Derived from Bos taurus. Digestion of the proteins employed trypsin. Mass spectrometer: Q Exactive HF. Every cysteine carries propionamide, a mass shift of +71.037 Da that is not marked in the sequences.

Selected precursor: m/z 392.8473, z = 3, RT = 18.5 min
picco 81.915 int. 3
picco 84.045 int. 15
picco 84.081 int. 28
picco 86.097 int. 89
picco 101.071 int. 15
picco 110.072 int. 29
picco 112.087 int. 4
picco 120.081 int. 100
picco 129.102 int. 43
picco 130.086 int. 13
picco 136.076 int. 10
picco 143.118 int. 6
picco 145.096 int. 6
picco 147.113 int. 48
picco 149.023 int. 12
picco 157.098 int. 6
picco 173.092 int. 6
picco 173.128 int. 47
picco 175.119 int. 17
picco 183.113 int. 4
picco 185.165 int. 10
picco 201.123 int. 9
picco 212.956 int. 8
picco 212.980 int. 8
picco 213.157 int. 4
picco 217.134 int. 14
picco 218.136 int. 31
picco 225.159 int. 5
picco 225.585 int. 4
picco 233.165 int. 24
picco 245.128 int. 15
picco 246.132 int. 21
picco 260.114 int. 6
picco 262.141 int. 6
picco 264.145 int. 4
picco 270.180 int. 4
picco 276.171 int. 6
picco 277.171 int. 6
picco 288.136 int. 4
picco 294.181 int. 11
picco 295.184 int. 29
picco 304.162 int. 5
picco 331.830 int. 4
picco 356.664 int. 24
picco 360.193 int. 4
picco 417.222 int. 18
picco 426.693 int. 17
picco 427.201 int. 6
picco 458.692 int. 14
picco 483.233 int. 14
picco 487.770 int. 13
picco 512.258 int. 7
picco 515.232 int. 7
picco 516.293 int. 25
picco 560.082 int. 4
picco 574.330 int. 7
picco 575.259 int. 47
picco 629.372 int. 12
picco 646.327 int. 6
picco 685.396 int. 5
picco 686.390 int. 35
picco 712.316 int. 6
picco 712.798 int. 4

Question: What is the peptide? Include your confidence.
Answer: FLGM(ox)HPCER
How sure: 0.99
Also possible: n/a

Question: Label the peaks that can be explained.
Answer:
- 84.045: E-H2O immonium
- 86.097: L/I immonium
- 110.072: H immonium
- 112.087: R-NH3 immonium
- 120.081: F immonium
- 175.119: y1
- 233.165: a2
- 288.136: y4++
- 304.162: y2
- 356.664: y5++
- 426.693: y7-CH4SO++
- 458.692: y7++
- 483.233: y8-CH4SO++
- 515.232: y8++
- 575.259: y4
- 712.316: y5
Looks chimeric with: VGLVQNR, charge 2, m/z 393.23; its peaks: b2 157.098, b3 270.180, y3 417.222, y5 629.372, y6 686.390